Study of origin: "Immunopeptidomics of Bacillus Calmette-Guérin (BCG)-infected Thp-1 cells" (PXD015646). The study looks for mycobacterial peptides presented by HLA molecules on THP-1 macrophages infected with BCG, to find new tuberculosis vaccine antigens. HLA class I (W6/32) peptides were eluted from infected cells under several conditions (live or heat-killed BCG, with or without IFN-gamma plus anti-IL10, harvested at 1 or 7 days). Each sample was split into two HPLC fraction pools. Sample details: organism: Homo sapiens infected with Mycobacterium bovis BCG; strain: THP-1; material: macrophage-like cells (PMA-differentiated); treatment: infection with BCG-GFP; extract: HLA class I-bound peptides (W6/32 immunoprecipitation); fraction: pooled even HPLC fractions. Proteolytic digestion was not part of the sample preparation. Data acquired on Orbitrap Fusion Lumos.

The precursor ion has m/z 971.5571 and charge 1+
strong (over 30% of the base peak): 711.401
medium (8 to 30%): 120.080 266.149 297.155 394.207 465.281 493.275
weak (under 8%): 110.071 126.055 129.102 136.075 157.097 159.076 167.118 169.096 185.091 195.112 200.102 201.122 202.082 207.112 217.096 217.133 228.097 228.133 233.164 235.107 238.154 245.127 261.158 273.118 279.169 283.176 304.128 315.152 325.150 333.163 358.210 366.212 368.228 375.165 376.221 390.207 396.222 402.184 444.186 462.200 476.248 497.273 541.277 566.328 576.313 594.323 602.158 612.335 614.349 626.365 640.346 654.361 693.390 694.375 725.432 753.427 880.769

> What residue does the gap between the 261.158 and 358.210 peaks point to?
The interval measures 97.052 and matches proline (P), residue mass 97.053.

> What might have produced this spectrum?
1. FLPPAQVTV, probability 95%

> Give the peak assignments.
immonium F at 120.08; y2-H2O at 201.12; a2 at 233.16; b2 at 261.16; int. PPA at 266.15; int. PAQ at 297.16; b3 at 358.21; int. PPAQ at 394.21; int. PAQV at 396.22; int. PPAQV at 493.28; int. PAQVT at 497.27; int. PPAQVT at 594.32; y6 at 614.35; a6 at 626.37; b6 at 654.36; y7-H2O at 693.39; y7-NH3 at 694.38; y7 at 711.40; a7 at 725.43; b7 at 753.43

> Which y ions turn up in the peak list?
y6 and y7.

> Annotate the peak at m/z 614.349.
At m/z 614.349: y6, corresponding to the last 6 residues (PAQVTV), charge 1+.

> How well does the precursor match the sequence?
We calculate m/z 971.5560, so the error is +1.1 ppm.